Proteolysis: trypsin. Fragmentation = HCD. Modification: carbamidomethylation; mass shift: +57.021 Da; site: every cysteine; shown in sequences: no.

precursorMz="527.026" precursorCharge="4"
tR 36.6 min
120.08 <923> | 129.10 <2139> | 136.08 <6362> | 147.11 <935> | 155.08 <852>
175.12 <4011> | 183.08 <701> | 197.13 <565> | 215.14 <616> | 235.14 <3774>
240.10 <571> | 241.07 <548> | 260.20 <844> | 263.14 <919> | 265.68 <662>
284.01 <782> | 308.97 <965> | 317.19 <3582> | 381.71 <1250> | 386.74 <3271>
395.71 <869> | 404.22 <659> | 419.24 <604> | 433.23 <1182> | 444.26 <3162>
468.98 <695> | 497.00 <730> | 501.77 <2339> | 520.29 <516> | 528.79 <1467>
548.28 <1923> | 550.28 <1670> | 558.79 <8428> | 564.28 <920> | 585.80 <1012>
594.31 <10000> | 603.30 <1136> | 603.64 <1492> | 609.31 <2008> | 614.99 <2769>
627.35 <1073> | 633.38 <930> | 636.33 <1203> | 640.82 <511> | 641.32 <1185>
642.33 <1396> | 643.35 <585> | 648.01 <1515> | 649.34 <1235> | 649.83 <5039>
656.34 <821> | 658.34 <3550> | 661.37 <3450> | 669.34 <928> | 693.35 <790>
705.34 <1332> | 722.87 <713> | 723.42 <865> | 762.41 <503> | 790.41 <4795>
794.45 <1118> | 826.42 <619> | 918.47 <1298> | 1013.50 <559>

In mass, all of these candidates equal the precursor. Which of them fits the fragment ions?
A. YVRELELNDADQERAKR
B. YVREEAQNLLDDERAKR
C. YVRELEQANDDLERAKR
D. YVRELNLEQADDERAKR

The answer is YVRELEQANDDLERAKR, option C. Series b and y, matched ions: 12 for A, 8 for B, 18 for C and 9 for D.

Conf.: 0.99
Assignments: 594.31 y10(2+), 558.79 y9(2+), 136.08 imm(Y), 649.83 y11-17(2+), 790.41 b6, 175.12 y1, 235.14 a2, 658.34 y11(2+), 661.37 b5, 386.74 y6(2+), 444.26 y7(2+), 614.99 y15(3+), 501.77 y8(2+), 548.28 b4, 550.28 y9-17(2+), 648.01 y16(3+), 918.47 b7, 649.34 y11-18(2+), 585.80 y10-17(2+), 263.14 b2, 395.71 b6(2+), 722.87 y12(2+), 265.68 y4(2+), 419.24 b3, 643.35 b5-18, 520.29 a4, 762.41 a6